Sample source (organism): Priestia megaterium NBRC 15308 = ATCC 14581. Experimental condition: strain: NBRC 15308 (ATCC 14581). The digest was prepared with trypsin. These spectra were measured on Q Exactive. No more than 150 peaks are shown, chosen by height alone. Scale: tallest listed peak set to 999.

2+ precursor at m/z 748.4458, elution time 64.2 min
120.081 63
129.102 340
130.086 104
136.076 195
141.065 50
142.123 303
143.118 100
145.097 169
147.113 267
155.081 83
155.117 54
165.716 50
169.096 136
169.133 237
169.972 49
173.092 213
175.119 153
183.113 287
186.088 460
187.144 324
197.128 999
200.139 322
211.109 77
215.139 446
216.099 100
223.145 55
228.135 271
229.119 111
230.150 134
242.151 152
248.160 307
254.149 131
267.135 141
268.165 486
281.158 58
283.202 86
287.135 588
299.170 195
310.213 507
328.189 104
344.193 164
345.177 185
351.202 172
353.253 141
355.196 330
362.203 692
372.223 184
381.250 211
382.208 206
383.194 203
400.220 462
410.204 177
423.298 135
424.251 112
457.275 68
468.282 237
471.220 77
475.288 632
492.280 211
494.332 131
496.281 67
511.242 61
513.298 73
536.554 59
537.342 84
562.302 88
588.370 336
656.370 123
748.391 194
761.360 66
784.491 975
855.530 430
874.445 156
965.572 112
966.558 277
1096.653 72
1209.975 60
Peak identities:
129.102	y(1)-H2O
130.086	y(1)-NH3
145.097	internal-TA-CO
147.113	y(1)
155.081	internal-TA-H2O
169.096	internal-AP
173.092	internal-TA
186.088	internal-AN
187.144	a(2)
197.128	b(2)-H2O
200.139	internal-NL-CO
215.139	b(2)
216.099	internal-NT
228.135	internal-NL
230.150	y(2)-H2O
242.151	internal-LQ
248.160	y(2)
268.165	b(3)-H2O
287.135	internal-TAN
299.170	internal-ANL
310.213	internal-PVI
344.193	y(3)-H2O
345.177	y(3)-NH3
362.203	y(3)
372.223	a(4)
381.250	internal-APVI
382.208	b(4)-H2O
383.194	b(4)-NH3
400.220	b(4)
423.298	internal-PVII
457.275	y(4)-H2O
475.288	y(4)
496.281	b(5)-NH3
513.298	b(5)
537.342	internal-PVIIN
588.370	y(5)
784.491	y(7)
855.530	y(8)
965.572	y(9)-H2O
966.558	y(9)-NH3
Likeliest peptide: ITANLQAPVIINTK
ID confidence: 0.99
Chemical formula: C67H118N18O20; Theoretical neutral mass: 1494.8770 Da; Precursor mass error: +0.0 ppm; Backbone bonds with an ion: 10 of 13; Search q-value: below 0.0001; From protein: Flagellar assembly factor FliW (fliW, A0A0B6AS04); Species: Priestia megaterium; Observed mass: 1494.877 Da; Order not fixed by the main ion series: I1-T2, A3-N4, P8-V9